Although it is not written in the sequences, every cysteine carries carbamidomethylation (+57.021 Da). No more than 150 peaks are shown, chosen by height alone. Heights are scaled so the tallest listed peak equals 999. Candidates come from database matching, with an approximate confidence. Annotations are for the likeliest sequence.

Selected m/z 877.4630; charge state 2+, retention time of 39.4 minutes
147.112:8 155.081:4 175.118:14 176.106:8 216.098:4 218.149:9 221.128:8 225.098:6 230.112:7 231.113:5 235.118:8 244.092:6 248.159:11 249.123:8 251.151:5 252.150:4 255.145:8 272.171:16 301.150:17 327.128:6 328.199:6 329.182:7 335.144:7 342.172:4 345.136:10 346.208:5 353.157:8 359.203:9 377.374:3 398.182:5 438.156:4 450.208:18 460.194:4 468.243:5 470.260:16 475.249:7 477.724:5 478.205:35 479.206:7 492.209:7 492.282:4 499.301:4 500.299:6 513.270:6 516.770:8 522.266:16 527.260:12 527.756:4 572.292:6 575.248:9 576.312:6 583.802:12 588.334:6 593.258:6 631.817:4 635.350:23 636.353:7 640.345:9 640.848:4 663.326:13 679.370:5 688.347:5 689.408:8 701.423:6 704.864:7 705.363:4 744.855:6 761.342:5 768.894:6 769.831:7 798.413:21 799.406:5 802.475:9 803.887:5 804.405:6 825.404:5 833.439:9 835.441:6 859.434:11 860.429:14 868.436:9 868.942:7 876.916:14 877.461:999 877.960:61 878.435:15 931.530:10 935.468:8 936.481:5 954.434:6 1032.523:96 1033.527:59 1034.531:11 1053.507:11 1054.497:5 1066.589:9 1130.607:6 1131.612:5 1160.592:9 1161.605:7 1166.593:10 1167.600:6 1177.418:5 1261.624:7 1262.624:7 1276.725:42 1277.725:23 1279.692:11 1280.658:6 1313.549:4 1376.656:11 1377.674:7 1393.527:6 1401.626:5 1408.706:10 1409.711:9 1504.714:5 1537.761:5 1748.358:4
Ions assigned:
- y1 +K, 147.112
- y2 +A, 218.149
- y3 +Q, 346.208
- y4 +E, 475.249
- y5 +L, 588.334
- y6 +L, 701.423
- y9 +HEV, 1066.589
- y11 +PL, 1276.725
- b2 +GP, 155.081
- b5 +EGH, 478.205
- b6 +P, 575.248
- b7 +L, 688.347
- b8 +H, 825.404
- b9 +E, 954.434
- b9++, 477.724
- b10 +V, 1053.507
- b10++, 527.260
- b11 +L, 1166.593
- b11++, 583.802
- b12 +L, 1279.692
- b12++, 640.345
- b13 +E, 1408.706
- b13++, 704.864
- b14++ +Q, 768.894
- b15++ +A, 804.405
- y3-H2O, 328.199
- y3-NH3, 329.182
- b5-H2O, 460.194
- a5, 450.208
- prec++, 877.461
- internal-PLHEV, 576.312
- b5 iso1, 479.206
- b12++ iso1, 640.848
- b13++ iso1, 705.363
- prec++ iso1, 877.960
- b11 iso1, 1167.600
- y11 iso1, 1277.725
- b13 iso1, 1409.711
Proposed sequence: GPEGHPLHEVLLEQAK (prob. 98%)
Monoisotopic mass: 1752.9159 Da
Matched intensity: 64%
From protein: Complex I intermediate-associated protein 30, mitochondrial (NDUFAF1, Q9Y375)
Residues: 107-122
Protein's organism: Homo sapiens
Neutral mass: 1752.911 Da
Order not shown by the fragments: G1-P2, E3-H5

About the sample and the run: Derived from Homo sapiens. Sample details: material: retinal pigment epithelium, organelle-enriched fraction; clinical group: no AMD (Minnesota Grading System stage 1). For digestion, trypsin was used. Mass spectrometer used: Orbitrap Fusion Lumos.